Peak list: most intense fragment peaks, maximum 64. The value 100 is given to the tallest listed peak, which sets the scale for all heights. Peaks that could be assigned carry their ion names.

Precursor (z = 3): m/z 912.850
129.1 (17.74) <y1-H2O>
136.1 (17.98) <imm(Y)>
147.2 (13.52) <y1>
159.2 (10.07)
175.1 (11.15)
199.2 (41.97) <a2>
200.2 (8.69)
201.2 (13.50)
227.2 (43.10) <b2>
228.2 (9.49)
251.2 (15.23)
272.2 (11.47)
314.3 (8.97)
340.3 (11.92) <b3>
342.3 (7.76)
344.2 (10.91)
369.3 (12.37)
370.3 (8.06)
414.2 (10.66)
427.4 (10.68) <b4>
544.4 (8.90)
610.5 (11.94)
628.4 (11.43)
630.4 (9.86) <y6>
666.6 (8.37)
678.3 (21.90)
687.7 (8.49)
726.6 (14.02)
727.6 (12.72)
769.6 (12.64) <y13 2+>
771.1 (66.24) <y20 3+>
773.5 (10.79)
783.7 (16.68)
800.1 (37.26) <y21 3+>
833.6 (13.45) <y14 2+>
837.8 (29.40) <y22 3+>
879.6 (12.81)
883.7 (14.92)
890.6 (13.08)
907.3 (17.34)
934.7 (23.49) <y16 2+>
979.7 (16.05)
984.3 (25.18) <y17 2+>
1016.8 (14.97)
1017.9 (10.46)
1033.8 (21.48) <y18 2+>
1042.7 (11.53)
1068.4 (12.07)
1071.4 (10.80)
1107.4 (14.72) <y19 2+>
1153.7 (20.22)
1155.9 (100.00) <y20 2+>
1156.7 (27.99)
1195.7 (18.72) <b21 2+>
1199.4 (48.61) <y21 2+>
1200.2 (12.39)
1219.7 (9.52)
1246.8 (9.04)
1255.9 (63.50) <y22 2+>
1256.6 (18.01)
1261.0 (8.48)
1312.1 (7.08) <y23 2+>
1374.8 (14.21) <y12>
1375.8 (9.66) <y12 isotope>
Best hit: IILSPFVVTTKYPTFQDRPVSSLK
Match confidence: 99%
Other candidates: nothing close
Modifications: none
Molecular formula: C129H206N30O35
Theoretical neutral mass: 2735.5262 Da
Backbone bonds with an ion: 14 of 23
From protein: SH3 domain-binding protein 4 (Sh3bp4, Q921I6)
Position in protein: 633-656
Organism: Mus musculus
Neutral mass: 2735.528 Da
Stretches of unproven order: P13-R18, P19-S21, S22-L23

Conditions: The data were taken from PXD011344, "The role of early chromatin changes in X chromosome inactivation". Species: Mus musculus. Experimental condition: strain: TX1072 female embryonic stem cell line or derived clone; material: embryonic stem cell nuclear extract; extract: anti-FLAG immunoprecipitation, on-bead digest. Enzyme: trypsin. Which instrument and fragmentation? Orbitrap Fusion and HCD. Fragment masses are of low resolution, good to about 0.5 m/z.